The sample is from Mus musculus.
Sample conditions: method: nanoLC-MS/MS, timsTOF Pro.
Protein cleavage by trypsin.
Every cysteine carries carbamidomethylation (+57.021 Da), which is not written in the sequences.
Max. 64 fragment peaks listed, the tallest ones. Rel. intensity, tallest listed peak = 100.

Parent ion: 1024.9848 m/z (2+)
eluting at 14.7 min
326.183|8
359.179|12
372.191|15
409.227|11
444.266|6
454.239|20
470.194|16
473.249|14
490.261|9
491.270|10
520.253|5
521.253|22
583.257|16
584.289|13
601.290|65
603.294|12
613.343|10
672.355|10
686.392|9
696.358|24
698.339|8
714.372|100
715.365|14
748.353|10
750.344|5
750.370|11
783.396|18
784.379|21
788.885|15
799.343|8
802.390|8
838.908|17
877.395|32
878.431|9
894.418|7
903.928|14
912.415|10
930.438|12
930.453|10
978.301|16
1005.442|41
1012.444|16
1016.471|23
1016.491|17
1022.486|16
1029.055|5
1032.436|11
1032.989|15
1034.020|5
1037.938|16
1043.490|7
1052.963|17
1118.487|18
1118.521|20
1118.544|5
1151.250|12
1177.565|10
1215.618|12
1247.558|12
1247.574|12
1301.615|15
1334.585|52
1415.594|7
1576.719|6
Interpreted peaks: 601.290 is b5, 696.358 is b6-H2O, 714.372 is b6, 748.353 is y6, 783.396 is b7-H2O, 784.379 is b7-NH3, 838.908 is y14 2+, 877.395 is y7, 894.418 is y15-H2O 2+, 912.415 is b8-H2O, 930.438 is b8, 1005.442 is y8, 1118.521 is y9, 1247.574 is y10, 1334.585 is y11
First choice: ELETQISELQEDLESER picked at isotope +1 (probable)
Modified residues: none
Matched intensity: 43%
Cleavages seen: 8 of 16
Source protein: Myosin-9 (Myh9, Q8VDD5)
Position in protein: 1108-1124
Precursor neutral mass: 2047.955 Da (M+1 peak)
Order not shown by the fragments: E1-E3, T4-Q5, D12-R17